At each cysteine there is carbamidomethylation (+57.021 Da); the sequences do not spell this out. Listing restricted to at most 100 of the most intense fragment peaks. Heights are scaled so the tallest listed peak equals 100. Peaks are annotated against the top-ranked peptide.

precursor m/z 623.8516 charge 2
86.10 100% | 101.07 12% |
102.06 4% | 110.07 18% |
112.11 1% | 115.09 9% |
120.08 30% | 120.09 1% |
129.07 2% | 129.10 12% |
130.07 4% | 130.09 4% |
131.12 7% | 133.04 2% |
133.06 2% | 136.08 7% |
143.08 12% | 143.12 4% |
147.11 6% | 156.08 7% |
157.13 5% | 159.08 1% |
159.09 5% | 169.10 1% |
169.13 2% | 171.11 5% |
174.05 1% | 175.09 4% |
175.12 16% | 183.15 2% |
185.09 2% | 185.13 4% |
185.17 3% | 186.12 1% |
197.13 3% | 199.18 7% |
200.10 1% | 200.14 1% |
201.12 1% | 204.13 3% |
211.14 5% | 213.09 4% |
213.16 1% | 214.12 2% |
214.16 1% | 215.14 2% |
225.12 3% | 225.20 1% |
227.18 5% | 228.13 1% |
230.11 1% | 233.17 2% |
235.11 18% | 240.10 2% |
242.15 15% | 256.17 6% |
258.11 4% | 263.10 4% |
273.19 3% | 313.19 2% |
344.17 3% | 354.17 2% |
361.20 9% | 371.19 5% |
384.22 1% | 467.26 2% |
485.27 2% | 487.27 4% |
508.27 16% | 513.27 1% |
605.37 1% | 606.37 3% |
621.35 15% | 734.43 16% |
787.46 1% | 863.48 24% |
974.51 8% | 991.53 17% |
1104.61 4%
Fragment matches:
m/z 175.12: y1
m/z 361.20: y2
m/z 508.27: y3
m/z 621.35: y4
m/z 734.43: y5
m/z 863.48: y6
m/z 991.53: y7
m/z 1104.61: y8
m/z 143.08: b2
m/z 256.17: b3
m/z 384.22: b4
m/z 513.27: b5
m/z 344.17: y2-17
m/z 974.51: y7-17
m/z 487.27: y7-18^2+
m/z 115.09: a2
m/z 485.27: a5
m/z 157.13: int. AL-28
m/z 185.13: int. AL
m/z 199.18: int. LL-28
m/z 214.16: int. LQ-28
m/z 227.18: int. LL
m/z 230.11: int. QE-28
m/z 240.10: int. QE-18
m/z 242.15: int. LQ
m/z 258.11: int. QE
m/z 313.19: int. ALQ
m/z 371.19: int. LQE
m/z 86.10: immonium L/I
m/z 101.07: immonium Q
m/z 102.06: immonium E
m/z 120.08: immonium F
m/z 159.09: immonium W
Best hit: AALQELLFWR
Assignment confidence: 0.99
Elemental formula: C60H91N15O14
Calculated mass: 1245.6870 Da
Precursor mass error: +1.3 ppm
Explained intensity: 69%
Bonds covered: 8 of 9
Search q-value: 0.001
Residues the ladder does not order: none

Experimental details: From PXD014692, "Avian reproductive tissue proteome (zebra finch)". Sample source (organism): Taeniopygia guttata. Sample details: run type: fraction series; extract: RIPA buffer protein extract, SDS-PAGE in-gel tryptic digest. The enzyme used for digestion was trypsin. The peptide ions were fragmented by HCD; the mass spectrometer was Q Exactive.